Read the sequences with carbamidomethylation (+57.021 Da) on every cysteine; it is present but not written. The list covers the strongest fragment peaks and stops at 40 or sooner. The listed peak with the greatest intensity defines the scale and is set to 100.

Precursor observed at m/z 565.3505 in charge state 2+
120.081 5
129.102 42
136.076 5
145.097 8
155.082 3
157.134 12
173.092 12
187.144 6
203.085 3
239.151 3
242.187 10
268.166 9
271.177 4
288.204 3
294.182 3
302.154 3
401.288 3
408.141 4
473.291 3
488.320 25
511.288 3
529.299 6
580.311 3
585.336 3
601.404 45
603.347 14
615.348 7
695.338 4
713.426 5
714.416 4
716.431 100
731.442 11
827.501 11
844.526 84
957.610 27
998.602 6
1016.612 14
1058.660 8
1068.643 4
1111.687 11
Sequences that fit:
* ATLKDISIRL: 0.99
PTMs: none
Chemical formula: C50H92N14O15
Mass error: -0.2 ppm
Backbone bonds with an ion: 9 of 9
Taxon: Caenorhabditis elegans
Stretches of unproven order: none
Labelled peaks:
120.081 5 unassigned
129.102 42 unassigned
136.076 5 unassigned
145.097 8 a2
155.082 3 b2-18
157.134 12 unassigned
173.092 12 b2
187.144 6 unassigned
203.085 3 unassigned
239.151 3 unassigned
242.187 10 int(LK)
268.166 9 b3-18
271.177 4 y2-17
288.204 3 y2
294.182 3 unassigned
302.154 3 unassigned
401.288 3 y3
408.141 4 unassigned
473.291 3 unassigned
488.320 25 y4
511.288 3 b5-18
529.299 6 b5
580.311 3 unassigned
585.336 3 unassigned
601.404 45 y5
603.347 14 unassigned
615.348 7 unassigned
695.338 4 unassigned
713.426 5 unassigned
714.416 4 unassigned
716.431 100 y6
731.442 11 unassigned
827.501 11 y7-17
844.526 84 y7
957.610 27 y8
998.602 6 b9
1016.612 14 unassigned
1058.660 8 y9
1068.643 4 unassigned
1111.687 11 unassigned

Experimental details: This sample is of Caenorhabditis elegans origin. The sample: strain: syp-4::ha(ie29); gfp::cosa-1(meIs8); genotype: HA-tagged SYP-4, GFP-tagged COSA-1; material: meiotic nuclei from germline; time: young adult (48 hours after L1); medium: peptone-enriched nematode growth medium with E. coli OP50; treatment: bait: anti-HA antibody (SYP-4::HA); extract: anti-HA immunoprecipitation, in-gel digestion. Peptides were generated by digestion with chymotrypsin.